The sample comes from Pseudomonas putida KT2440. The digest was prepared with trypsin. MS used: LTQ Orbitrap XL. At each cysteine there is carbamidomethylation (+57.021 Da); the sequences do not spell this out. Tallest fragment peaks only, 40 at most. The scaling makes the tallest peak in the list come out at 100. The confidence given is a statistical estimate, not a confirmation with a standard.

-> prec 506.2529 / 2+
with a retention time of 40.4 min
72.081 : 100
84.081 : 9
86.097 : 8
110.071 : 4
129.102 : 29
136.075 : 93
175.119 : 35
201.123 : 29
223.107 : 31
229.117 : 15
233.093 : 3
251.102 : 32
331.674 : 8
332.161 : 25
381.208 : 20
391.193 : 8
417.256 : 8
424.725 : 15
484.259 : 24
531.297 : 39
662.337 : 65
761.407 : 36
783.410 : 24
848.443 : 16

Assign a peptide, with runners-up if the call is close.
YSVMNGGKR (0.90)

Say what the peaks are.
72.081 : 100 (imm. V)
84.081 : 9 (imm. K-NH3)
86.097 : 8 (none)
110.071 : 4 (none)
129.102 : 29 (none)
136.075 : 93 (imm. Y)
175.119 : 35 (y1)
201.123 : 29 (none)
223.107 : 31 (a2)
229.117 : 15 (none)
233.093 : 3 (b2-H2O)
251.102 : 32 (b2)
331.674 : 8 (y6++)
332.161 : 25 (b3-H2O)
381.208 : 20 (y7++)
391.193 : 8 (none)
417.256 : 8 (y4)
424.725 : 15 (y8++)
484.259 : 24 (none)
531.297 : 39 (y5)
662.337 : 65 (y6)
761.407 : 36 (y7)
783.410 : 24 (none)
848.443 : 16 (y8)